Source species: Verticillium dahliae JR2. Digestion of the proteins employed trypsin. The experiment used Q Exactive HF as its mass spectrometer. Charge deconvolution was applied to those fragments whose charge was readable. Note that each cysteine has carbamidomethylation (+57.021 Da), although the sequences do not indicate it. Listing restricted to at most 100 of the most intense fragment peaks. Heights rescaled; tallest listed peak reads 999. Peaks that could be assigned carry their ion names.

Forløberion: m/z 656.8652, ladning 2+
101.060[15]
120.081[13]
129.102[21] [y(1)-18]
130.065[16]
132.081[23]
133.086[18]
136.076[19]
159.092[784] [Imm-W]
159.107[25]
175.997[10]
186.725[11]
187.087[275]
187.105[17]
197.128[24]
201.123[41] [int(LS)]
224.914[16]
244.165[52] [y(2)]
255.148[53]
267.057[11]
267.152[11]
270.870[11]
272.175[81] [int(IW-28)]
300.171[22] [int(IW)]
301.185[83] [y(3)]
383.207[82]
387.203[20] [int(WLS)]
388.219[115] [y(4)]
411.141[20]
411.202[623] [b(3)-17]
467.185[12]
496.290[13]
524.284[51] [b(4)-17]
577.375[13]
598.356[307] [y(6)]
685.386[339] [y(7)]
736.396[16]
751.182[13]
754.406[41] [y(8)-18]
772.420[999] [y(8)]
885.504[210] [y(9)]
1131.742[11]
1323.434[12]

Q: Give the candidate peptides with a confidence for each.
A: QIWLSSPLSGPK 99%

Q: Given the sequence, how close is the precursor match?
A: The computed m/z is 656.8666; the error is therefore -2.2 ppm.